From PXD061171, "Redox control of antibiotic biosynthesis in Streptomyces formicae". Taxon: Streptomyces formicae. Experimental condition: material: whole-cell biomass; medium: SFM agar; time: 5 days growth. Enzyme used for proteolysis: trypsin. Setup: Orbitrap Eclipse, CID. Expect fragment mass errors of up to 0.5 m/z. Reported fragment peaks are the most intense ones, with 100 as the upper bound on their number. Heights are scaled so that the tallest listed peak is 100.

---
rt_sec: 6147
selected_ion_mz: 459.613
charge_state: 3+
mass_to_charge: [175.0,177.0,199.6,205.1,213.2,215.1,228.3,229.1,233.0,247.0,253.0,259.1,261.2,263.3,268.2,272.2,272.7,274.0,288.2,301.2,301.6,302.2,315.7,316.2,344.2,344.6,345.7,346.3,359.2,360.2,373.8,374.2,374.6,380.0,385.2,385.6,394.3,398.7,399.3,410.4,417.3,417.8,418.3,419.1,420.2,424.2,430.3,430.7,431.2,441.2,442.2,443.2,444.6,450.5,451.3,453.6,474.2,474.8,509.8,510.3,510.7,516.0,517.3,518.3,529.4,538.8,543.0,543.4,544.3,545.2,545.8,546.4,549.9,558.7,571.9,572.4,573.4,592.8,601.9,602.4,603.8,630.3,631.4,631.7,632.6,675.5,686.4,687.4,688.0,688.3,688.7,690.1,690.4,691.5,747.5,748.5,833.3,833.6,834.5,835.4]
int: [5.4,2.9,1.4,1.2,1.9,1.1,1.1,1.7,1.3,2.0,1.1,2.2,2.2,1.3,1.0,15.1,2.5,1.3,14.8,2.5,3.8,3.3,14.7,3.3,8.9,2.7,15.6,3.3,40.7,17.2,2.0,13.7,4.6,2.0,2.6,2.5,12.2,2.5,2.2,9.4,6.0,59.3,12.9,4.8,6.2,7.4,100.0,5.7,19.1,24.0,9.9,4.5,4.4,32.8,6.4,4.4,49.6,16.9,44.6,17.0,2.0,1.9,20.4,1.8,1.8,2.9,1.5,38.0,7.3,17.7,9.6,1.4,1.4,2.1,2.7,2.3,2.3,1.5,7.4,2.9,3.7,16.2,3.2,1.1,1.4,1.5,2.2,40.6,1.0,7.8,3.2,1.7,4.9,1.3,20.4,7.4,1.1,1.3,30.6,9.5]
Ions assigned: 288.2 y2 +LR; 359.2 y3 +A; 430.3 y4 +A; 543.4 y5 +L; 272.2 y5 2+; 690.4 y6 +F; 345.7 y6 2+; 747.5 y7 +G; 374.2 y7 2+; 430.7 y8 2+ +L; 420.2 b1 +[TMTpro]-D; 517.3 b2 +P; 630.3 b3 +L; 315.7 b3 2+; 687.4 b4 +G; 344.2 b4 2+; 834.5 b5 +F; 417.8 b5 2+; 474.2 b6 2+ +L; 509.8 b7 2+ +A; 545.2 b8 2+ +A; 601.9 b9 2+ +L; 518.3 b2 M+1; 544.3 y5 M+1; 631.4 b3 M+1; 691.5 y6 M+1; 748.5 y7 M+1; 835.4 b5 M+1
Leading candidate: [TMTpro]-DPLGFLAALR
Match probability: 0.99
Modified residues: a TMTpro tag on the N-terminus
Elemental formula: C58[13C]7H106N14[15N]2O16
Calculated mass: 1375.8148 Da
Bond coverage: 9 of 9
Protein's organism: Streptomyces formicae
Neutral mass: 1375.817 Da
Stretches of unproven order: none